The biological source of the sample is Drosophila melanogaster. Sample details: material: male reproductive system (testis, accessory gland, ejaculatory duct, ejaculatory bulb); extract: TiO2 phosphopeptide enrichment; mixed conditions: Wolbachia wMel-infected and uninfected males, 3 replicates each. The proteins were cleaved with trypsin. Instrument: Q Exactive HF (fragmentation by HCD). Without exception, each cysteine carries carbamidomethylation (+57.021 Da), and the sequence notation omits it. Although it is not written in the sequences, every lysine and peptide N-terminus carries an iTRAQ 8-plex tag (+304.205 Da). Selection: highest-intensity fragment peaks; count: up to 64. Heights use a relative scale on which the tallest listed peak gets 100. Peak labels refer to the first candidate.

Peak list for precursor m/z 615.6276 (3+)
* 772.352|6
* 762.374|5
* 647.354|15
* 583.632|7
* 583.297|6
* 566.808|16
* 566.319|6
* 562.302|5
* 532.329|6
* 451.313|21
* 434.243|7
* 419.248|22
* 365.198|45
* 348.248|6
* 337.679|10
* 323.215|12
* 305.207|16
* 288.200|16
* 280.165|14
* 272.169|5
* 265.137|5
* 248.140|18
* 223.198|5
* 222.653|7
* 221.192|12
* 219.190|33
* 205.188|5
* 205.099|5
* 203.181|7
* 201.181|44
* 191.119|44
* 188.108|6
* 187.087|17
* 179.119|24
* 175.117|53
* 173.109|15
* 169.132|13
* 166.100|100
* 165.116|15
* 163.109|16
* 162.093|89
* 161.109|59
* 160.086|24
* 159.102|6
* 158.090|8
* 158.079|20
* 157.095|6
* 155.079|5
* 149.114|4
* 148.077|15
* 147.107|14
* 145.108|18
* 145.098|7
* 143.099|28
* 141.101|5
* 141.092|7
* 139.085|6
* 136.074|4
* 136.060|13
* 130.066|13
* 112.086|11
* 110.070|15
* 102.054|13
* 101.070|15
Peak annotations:
175.117	y(1)
288.200	y(2)
222.653	y(3)^2+
280.165	y(4)^2+
337.679	y(5)^2+
419.248	b(1)
532.329	b(2)
647.354	b(3)
762.374	b(4)
158.090	y(1)-NH3
772.352	y(6)-NH3
112.086	imm R-NH3
305.207	cleaved tag
Candidates, best first:
* NLDDT(ph)IDDDRLR (0.90)
Error: -0.6 ppm
Intensity explained: 17%
Protein: Polyadenylate-binding protein (pAbp, P21187)
Organism: Drosophila melanogaster
Neutral mass: 1843.861 Da